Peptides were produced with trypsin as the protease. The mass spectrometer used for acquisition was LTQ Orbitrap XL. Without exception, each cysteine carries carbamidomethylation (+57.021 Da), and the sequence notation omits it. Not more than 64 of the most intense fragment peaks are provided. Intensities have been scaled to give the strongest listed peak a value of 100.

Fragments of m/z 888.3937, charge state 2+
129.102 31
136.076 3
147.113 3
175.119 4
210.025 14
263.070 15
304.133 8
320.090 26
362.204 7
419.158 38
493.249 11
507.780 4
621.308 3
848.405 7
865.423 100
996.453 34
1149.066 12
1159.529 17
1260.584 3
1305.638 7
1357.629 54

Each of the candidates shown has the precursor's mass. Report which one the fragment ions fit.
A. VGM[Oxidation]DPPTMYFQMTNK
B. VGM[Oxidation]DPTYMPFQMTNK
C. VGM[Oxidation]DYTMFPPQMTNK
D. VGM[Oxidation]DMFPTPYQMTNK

B.

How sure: 99%
Peak identities: 129.102 (a2), 136.076 (immonium Y), 147.113 (y1), 263.070 (internal M[Oxidation]D), 304.133 (b3), 320.090 (internal GM[Oxidation]D), 362.204 (y3), 419.158 (b4), 493.249 (y4), 621.308 (y5), 848.405 (y7-NH3), 865.423 (y7), 996.453 (y8), 1159.529 (y9), 1260.584 (y10), 1357.629 (y11)